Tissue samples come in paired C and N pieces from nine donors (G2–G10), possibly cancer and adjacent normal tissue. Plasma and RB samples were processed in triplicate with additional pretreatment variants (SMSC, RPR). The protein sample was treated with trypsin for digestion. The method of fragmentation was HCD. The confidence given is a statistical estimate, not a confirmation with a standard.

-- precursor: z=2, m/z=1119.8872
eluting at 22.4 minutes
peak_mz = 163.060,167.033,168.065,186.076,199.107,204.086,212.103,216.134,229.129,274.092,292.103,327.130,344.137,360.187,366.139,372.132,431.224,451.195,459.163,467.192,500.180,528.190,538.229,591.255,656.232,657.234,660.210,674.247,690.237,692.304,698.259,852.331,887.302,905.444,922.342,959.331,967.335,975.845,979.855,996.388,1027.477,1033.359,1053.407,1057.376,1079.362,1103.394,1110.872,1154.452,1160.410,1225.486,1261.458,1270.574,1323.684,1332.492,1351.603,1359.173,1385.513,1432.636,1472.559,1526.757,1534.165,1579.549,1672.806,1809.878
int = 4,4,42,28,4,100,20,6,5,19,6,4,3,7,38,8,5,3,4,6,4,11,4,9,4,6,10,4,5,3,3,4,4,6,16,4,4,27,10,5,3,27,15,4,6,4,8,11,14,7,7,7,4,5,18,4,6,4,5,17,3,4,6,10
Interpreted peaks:
m/z 975.845: y18^2+
m/z 1033.359: y19^2+
m/z 1160.410: y11
m/z 660.210: b5
m/z 1110.872: parent-18^2+
m/z 1261.458: y12
m/z 1079.362: b9
m/z 1332.492: y13
m/z 967.335: y18-17^2+
m/z 959.331: y8
m/z 1103.394: y10
m/z 500.180: b4
m/z 1579.549: y15
Best match: (+42.01)-MDPNC(+57.02)SC(+57.02)ATGGSC(+57.02)SC(+57.02)ASSC(+57.02)K
Reliability: highly likely
Mods: acetylation on the N-terminus, carbamidomethylation on C5, carbamidomethylation on C7, carbamidomethylation on C13, carbamidomethylation on C15 and carbamidomethylation on C19; Elemental formula: C80H131N27O36S6; Calculated monoisotopic mass: 2237.7574 Da; Mass error: +1.1 ppm; Explained intensity: 19%; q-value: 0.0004; Measured neutral mass: 2237.760 Da; Order taken from the database: P3-N4, S6-C7, G11-S12, C13-K20